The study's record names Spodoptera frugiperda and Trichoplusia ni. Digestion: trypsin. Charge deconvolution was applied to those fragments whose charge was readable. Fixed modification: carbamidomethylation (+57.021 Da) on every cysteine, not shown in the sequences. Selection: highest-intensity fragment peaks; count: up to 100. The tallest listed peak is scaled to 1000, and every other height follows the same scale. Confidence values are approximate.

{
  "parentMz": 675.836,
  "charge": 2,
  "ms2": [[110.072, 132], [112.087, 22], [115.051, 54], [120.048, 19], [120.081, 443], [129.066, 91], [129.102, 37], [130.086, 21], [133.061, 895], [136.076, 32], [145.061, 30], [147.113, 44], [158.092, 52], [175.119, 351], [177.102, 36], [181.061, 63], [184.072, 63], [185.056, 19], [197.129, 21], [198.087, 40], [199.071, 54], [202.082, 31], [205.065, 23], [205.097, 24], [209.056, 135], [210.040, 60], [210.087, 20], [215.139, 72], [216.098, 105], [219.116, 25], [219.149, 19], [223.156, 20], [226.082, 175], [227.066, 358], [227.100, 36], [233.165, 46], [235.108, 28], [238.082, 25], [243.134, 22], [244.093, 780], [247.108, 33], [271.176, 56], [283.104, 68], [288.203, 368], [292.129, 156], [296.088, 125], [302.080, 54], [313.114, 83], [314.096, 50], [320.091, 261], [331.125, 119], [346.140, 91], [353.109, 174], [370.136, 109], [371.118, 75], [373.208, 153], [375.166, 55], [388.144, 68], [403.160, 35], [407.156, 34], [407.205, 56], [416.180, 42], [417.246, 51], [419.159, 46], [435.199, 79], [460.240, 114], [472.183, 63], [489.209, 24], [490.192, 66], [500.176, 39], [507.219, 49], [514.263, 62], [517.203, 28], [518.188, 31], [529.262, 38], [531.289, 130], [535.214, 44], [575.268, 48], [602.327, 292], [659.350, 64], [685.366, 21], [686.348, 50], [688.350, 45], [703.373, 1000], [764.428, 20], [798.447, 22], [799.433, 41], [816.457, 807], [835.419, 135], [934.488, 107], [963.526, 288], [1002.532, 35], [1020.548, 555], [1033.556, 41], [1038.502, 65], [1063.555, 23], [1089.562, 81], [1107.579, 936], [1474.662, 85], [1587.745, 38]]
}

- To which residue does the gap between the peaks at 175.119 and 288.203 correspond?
  The spacing of 113.084 matches leucine or isoleucine (L/I), whose residue mass is 113.084.

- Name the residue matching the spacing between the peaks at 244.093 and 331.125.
  It works out to 87.032, which fits serine (S) (residue mass 87.032).

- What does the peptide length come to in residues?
  Number of residues: 12.

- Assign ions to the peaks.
  175.119 y1 | 288.203 y2 | 417.246 y3 | 531.289 y4 | 602.327 y5 | 703.373 y6 | 816.457 y7 | 963.526 y8 | 1020.548 y9 | 1107.579 y10 | 244.093 b2 | 331.125 b3 | 388.144 b4 | 535.214 b5 | 158.092 y1-NH3 | 271.176 y2-NH3 | 514.263 y4-NH3 | 685.366 y6-H2O | 686.348 y6-NH3 | 798.447 y7-H2O | 799.433 y7-NH3 | 1002.532 y9-H2O | 1089.562 y10-H2O | 226.082 b2-H2O | 227.066 b2-NH3 | 313.114 b3-H2O | 314.096 b3-NH3 | 370.136 b4-H2O | 371.118 b4-NH3 | 517.203 b5-H2O | 518.188 b5-NH3 | 216.098 a2 | 507.219 a5 | 145.061 int(SG) | 177.102 int(GF-CO) | 197.129 int(IT-H2O) | 205.097 int(GF) | 215.139 int(IT) | 243.134 int(EL) | 292.129 int(SGF) | 416.180 int(TANE) | 112.087 Imm-R-NH3 | 120.081 Imm-F

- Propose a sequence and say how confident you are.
  DQSGFITANELR [firm, 99%]

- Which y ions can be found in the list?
  y1, y2, y3, y4, y5, y6, y7, y8, y9 and y10.